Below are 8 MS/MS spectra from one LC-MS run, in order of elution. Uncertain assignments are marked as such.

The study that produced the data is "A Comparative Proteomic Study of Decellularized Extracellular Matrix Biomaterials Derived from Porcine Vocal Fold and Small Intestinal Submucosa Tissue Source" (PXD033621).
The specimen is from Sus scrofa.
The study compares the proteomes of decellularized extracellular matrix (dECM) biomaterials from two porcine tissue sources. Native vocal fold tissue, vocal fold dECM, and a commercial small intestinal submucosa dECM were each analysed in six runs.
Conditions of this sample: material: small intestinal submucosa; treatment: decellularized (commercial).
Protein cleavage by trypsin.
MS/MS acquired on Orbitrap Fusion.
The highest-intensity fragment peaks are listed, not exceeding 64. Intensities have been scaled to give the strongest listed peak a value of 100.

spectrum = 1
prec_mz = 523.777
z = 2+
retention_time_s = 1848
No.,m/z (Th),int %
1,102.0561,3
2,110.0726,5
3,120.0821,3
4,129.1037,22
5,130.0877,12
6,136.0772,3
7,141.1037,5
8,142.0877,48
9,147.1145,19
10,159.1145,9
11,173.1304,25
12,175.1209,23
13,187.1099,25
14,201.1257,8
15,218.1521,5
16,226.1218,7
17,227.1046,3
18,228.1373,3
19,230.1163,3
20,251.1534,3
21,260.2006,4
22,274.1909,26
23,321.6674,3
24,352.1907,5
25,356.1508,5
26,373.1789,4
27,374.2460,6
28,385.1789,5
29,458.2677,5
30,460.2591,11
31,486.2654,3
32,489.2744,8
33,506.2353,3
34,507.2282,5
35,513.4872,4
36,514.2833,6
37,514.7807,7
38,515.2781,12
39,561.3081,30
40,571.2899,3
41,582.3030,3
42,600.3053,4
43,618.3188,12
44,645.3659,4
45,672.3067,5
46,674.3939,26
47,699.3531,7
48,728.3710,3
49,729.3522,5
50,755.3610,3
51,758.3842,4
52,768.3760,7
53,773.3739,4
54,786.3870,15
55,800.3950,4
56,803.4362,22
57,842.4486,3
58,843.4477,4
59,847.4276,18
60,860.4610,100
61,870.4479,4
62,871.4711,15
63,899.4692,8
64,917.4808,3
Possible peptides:
* K(+58.01)GEITGEVR: 0.55
* K(+58.01)GELTGEVR: 0.20
These differ only by I and L, which have the same mass.
Fragment matches (first sequence):
175.1209  y1
274.1909  y2
460.2591  y4
561.3081  y5
674.3939  y6
803.4362  y7
860.4610  y8
373.1789  b3
486.2654  b4
773.3739  b7
842.4486  y8-H2O
843.4477  y8-NH3
226.1218  b2-H2O
227.1046  b2-NH3
356.1508  b3-NH3
755.3610  b7-H2O
159.1145  a1
458.2677  a4
514.7807  precursor-H2O++
515.2781  precursor-NH3++
102.0561  immonium E

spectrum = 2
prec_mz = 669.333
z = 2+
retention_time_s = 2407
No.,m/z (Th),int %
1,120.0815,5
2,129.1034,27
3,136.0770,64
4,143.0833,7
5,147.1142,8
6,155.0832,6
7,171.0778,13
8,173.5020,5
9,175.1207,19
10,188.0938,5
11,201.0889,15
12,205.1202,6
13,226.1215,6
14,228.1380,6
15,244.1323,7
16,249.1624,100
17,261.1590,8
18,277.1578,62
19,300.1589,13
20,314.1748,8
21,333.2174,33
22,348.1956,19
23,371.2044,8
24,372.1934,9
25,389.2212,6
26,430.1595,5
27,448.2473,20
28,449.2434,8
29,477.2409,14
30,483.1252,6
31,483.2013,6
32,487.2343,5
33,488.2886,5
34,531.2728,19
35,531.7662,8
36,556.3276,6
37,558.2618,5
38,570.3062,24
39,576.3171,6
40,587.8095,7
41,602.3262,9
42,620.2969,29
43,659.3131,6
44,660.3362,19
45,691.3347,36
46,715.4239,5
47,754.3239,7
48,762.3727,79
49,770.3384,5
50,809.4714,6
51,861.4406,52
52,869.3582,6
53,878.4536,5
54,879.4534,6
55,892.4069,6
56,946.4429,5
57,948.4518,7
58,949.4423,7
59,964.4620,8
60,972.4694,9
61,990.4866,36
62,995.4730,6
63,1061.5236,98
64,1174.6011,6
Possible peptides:
* YLAEVAAGDDK(+58.01)K: 0.70
Fragment matches:
147.1142  y1
333.2174  y2
448.2473  y3
620.2969  y5
691.3347  y6
762.3727  y7
861.4406  y8
990.4866  y9
1061.5236  y10
1174.6011  y11
587.8095  y11++
277.1578  b2
348.1956  b3
477.2409  b4
129.1034  y1-H2O
972.4694  y9-H2O
487.2343  y9-NH3++
249.1624  a2
449.2434  a4
660.3362  precursor-H2O++
143.0833  internal-AA
201.0889  internal-AE
300.1589  internal-AEV
314.1748  internal-LAE
136.0770  immonium Y

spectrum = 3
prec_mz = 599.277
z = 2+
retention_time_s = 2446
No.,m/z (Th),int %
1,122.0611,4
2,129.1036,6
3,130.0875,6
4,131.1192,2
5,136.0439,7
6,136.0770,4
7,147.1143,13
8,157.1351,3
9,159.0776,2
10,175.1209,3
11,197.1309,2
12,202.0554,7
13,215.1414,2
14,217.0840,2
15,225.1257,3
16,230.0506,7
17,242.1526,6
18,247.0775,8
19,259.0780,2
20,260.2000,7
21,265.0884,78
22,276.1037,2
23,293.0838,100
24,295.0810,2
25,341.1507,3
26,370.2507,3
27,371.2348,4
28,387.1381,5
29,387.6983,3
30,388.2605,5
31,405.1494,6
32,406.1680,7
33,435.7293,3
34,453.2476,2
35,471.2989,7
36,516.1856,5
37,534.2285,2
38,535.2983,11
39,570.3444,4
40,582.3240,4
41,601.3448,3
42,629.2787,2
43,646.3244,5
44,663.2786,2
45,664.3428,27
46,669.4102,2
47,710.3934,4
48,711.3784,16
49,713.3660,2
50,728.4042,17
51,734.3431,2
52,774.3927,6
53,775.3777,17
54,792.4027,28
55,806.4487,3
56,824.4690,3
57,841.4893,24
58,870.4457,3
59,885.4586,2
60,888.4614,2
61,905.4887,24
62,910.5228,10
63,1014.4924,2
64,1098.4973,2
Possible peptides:
* M(+31.99)EIQEM(+15.99)QLK: 0.45
* M(+31.99)ELQEM(+15.99)QLK: 0.45
These differ only by I and L, which have the same mass.
Fragment matches (first sequence):
147.1143  y1
260.2000  y2
388.2605  y3
535.2983  y4
664.3428  y5
792.4027  y6
905.4887  y7
453.2476  y7++
293.0838  b2
406.1680  b3
534.2285  b4
663.2786  b5
129.1036  y1-H2O
130.0875  y1-NH3
370.2507  y3-H2O
371.2348  y3-NH3
471.2989  y4-CH4SO
728.4042  y6-CH4SO
774.3927  y6-H2O
775.3777  y6-NH3
387.6983  y6-H2O++
841.4893  y7-CH4SO
888.4614  y7-NH3
136.0439  a1
265.0884  a2
242.1526  internal-IQ
276.1037  internal-M(+15.99)Q
387.1381  internal-QEM(+15.99)-H2O
405.1494  internal-QEM(+15.99)

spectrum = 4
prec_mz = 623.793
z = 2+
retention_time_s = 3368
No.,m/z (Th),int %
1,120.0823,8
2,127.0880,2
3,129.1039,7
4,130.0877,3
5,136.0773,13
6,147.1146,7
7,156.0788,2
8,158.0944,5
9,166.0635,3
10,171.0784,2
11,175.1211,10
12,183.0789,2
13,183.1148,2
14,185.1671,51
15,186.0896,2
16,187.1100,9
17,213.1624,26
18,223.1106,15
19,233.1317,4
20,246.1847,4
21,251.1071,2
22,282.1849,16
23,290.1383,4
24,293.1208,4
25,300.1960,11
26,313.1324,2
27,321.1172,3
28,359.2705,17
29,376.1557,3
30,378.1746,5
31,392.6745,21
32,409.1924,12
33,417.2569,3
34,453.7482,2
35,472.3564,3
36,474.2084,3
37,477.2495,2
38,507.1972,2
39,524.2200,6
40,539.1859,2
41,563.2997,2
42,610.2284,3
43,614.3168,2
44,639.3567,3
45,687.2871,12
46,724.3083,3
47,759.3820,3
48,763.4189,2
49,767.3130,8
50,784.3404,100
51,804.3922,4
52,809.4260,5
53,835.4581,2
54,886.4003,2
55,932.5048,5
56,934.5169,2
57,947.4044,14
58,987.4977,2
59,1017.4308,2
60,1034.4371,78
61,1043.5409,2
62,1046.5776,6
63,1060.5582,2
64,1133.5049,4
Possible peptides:
* LVSYPYDM(+31.99)AR: 0.85
Monoisotopic mass: 1245.5700 Da; Bond coverage: 8 of 9; Order not fixed by the main ion series: M8-A9
Fragment matches:
175.1211  y1
409.1924  y3
524.2200  y4
687.2871  y5
784.3404  y6
392.6745  y6++
947.4044  y7
474.2084  y7++
1034.4371  y8
1133.5049  y9
213.1624  b2
300.1960  b3
158.0944  y1-NH3
507.1972  y4-NH3
767.3130  y6-NH3
282.1849  b3-H2O
185.1671  a2
187.1100  internal-VS
223.1106  internal-SY-CO
251.1071  internal-SY
376.1557  internal-PYD
539.1859  internal-PYDM(+31.99)
610.2284  internal-PYDM(+31.99)A
136.0773  immonium Y

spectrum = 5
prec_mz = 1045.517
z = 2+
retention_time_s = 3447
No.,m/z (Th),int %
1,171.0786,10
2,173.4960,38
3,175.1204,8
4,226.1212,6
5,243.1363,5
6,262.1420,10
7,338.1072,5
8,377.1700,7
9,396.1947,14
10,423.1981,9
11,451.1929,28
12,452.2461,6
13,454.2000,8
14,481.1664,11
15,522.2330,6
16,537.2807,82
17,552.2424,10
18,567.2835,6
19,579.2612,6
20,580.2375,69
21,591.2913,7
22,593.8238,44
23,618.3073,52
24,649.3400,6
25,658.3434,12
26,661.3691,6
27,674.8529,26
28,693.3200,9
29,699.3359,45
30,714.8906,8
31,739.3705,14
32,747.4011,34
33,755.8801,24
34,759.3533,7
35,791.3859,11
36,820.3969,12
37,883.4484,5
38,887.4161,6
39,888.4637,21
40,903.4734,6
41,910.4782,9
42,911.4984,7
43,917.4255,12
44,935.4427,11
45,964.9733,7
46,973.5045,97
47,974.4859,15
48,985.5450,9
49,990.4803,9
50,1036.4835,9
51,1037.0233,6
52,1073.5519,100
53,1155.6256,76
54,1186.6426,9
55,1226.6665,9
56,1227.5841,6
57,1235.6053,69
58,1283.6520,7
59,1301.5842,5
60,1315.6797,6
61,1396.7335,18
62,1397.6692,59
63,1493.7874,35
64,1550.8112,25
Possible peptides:
* GSP(+15.99)GPQGPP(+15.99)GAP(+15.99)GPGGISGITGAR: 0.35
* GSP(+15.99)GPQGPP(+15.99)GAPGP(+15.99)GGISGITGAR: 0.05
These differ only in where the modification sits.
Fragment matches (first sequence):
175.1204  y1
661.3691  y7
985.5450  y11
1155.6256  y13
1226.6665  y14
1396.7335  y16
1493.7874  y17
747.4011  y17++
1550.8112  y18
888.4637  y20++
973.5045  y22++
935.4427  b11
964.9733  y22-NH3++
522.2330  b6-H2O
579.2612  b7-H2O
580.2375  b7-NH3
917.4255  b11-H2O
1037.0233  precursor-NH3++
396.1947  internal-P(+15.99)GPQ

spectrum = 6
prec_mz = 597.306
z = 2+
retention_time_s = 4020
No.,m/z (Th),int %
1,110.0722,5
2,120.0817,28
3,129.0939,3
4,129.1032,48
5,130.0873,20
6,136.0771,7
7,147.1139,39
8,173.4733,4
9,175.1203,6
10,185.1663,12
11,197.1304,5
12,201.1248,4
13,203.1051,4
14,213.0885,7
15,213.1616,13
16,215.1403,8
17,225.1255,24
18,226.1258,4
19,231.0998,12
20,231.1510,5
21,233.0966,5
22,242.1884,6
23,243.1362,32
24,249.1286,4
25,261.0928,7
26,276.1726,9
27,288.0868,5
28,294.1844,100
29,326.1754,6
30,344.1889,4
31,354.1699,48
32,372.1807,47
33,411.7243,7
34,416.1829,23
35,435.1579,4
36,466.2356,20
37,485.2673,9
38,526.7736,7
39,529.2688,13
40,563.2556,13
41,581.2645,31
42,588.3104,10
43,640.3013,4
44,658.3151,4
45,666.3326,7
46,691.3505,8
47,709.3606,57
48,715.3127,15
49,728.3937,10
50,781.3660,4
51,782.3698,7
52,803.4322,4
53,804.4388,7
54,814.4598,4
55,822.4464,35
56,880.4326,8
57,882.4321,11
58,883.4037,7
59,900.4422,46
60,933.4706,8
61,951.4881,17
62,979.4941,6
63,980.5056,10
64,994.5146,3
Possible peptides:
* (+27.99)-ITEIKDGDFK: 0.90
Monoisotopic mass: 1192.5976 Da; Bond coverage: 8 of 9; Order not fixed by the main ion series: G7-D8
Fragment matches:
147.1139  y1
294.1844  y2
466.2356  y4
581.2645  y5
709.3606  y6
822.4464  y7
411.7243  y7++
951.4881  y8
526.7736  y9++
243.1362  b2
372.1807  b3
485.2673  b4
728.3937  b6
900.4422  b8
129.1032  y1-H2O
130.0873  y1-NH3
276.1726  y2-H2O
563.2556  y5-H2O
691.3505  y6-H2O
804.4388  y7-H2O
933.4706  y8-H2O
225.1255  b2-H2O
354.1699  b3-H2O
882.4321  b8-H2O
215.1403  a2
344.1889  a3
588.3104  precursor-H2O++
203.1051  internal-TE-CO
213.0885  internal-TE-H2O
231.0998  internal-TE
242.1884  internal-IK
288.0868  internal-DGD
416.1829  internal-KDGD
435.1579  internal-DGDF
120.0817  immonium F

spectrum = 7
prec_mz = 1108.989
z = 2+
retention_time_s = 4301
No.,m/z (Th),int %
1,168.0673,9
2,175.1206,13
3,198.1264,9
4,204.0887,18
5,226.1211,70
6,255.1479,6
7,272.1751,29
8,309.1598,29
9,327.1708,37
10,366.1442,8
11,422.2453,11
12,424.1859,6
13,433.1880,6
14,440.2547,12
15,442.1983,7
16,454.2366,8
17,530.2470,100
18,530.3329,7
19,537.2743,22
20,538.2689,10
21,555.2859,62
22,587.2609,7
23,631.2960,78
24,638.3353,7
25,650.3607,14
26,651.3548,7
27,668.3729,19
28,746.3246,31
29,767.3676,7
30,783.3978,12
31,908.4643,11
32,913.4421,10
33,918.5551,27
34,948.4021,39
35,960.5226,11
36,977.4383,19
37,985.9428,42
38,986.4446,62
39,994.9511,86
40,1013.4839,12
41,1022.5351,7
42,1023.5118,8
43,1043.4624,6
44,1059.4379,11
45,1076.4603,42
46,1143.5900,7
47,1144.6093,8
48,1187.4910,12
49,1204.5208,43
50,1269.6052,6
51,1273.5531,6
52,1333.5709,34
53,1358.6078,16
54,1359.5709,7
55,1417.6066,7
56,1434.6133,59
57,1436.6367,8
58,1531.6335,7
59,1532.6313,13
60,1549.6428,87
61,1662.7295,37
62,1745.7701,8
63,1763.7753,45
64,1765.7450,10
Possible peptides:
* LDPQTLDTEQQW(+15.99)DTPC(+58.01)PR: 0.90
Monoisotopic mass: 2215.9692 Da; Bond coverage: 15 of 17; Order not fixed by the main ion series: L1-D2, P3-Q4
Fragment matches:
175.1206  y1
272.1751  y2
433.1880  y3
530.2470  y4
631.2960  y5
746.3246  y6
948.4021  y7
1076.4603  y8
1204.5208  y9
1333.5709  y10
1434.6133  y11
1549.6428  y12
1662.7295  y13
1763.7753  y14
994.9511  y16++
454.2366  b4
555.2859  b5
668.3729  b6
783.3978  b7
1013.4839  b9
1269.6052  b11
255.1479  y2-NH3
1059.4379  y8-NH3
1187.4910  y9-NH3
1531.6335  y12-H2O
1532.6313  y12-NH3
1745.7701  y14-H2O
985.9428  y16-H2O++
986.4446  y16-NH3++
1043.4624  y17-H2O++
537.2743  b5-H2O
650.3607  b6-H2O
198.1264  internal-PQ-CO
226.1211  internal-PQ
309.1598  internal-PQT-H2O
327.1708  internal-PQT
440.2547  internal-PQTL
442.1983  internal-DPQT

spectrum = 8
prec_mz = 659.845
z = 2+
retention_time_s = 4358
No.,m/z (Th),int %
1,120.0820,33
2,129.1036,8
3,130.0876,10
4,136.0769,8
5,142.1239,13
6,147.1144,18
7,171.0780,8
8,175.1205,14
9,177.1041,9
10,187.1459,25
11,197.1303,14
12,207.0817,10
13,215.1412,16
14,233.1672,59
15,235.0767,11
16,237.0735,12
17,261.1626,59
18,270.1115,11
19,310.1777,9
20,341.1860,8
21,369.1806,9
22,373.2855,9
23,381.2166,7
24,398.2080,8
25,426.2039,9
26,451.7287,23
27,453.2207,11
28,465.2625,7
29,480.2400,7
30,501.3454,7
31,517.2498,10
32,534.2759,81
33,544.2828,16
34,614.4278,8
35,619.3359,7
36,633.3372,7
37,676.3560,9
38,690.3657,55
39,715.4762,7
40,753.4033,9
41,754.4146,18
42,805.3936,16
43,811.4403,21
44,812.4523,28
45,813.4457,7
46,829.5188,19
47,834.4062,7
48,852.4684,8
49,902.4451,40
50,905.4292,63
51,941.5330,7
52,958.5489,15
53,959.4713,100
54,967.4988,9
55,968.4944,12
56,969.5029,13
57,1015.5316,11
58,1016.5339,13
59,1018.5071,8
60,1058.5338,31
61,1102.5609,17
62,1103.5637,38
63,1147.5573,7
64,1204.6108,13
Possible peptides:
* FLVGPDGVP(+15.99)VM(+15.99)R: 0.75
Fragment matches:
175.1205  y1
534.2759  y4
633.3372  y5
690.3657  y6
805.3936  y7
902.4451  y8
451.7287  y8++
959.4713  y9
480.2400  y9++
1058.5338  y10
261.1626  b2
517.2498  y4-NH3
233.1672  a2
270.1115  internal-GPD
369.1806  internal-VGPD
120.0820  immonium F